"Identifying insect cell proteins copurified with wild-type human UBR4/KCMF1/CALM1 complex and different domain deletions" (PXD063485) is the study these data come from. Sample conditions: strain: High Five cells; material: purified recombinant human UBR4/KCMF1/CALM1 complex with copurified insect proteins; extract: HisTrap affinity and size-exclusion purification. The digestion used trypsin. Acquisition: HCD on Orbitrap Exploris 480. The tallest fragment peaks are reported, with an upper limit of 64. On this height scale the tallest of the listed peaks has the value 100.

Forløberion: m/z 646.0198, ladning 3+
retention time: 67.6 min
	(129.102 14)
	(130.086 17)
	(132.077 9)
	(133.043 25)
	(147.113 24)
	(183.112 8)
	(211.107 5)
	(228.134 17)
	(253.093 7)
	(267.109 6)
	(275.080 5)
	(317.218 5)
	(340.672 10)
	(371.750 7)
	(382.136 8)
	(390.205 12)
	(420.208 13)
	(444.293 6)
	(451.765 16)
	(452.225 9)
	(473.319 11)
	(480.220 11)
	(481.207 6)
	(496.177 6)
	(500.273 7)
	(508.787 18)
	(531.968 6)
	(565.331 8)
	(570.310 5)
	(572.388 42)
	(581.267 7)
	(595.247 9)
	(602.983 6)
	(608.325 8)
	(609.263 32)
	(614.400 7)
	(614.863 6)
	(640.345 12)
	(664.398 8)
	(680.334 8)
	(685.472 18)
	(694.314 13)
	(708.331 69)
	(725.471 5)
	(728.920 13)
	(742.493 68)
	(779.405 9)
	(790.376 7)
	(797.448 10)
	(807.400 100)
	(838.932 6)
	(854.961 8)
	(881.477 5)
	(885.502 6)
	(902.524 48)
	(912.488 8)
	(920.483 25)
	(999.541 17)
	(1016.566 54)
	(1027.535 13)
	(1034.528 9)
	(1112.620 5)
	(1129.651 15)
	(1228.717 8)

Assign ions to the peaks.
ion	m/z
y1	147.11
y3	317.22
y4	473.32
y5	572.39
y6	685.47
y7	742.49
y7++	371.75
y8	902.52
y8++	451.77
y9	1016.57
y9++	508.79
y10	1129.65
y10++	565.33
y11	1228.72
y11++	614.86
y12++	664.40
y13++	728.92
y14++	797.45
y14+++	531.97
y15++	854.96
y15+++	570.31
y16+++	608.33
b2	228.13
b4	480.22
b5	609.26
b6	708.33
b7	807.40
b8	920.48
b9	1034.53
b15++	838.93
y1-H2O	129.10
y1-NH3	130.09
y7-NH3	725.47
y8-NH3	885.50
y9-NH3	999.54
y9-NH3++	500.27
y10-NH3	1112.62
b2-NH3	211.11
b7-NH3	790.38
a4	452.23
a5	581.27
a6	680.33
a7	779.41
parent-NH3+++	640.35
int(DH)	253.09
int(HE)	267.11
int(NC[Carbamidomethyl])	275.08
int(DHE)	382.14
int(DHEV)	481.21
int(NDHE)	496.18
immonium C(cam)	133.04

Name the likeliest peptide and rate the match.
{"LNDHEVVINC[Carbamidomethyl]GIVRGLK": 0.99}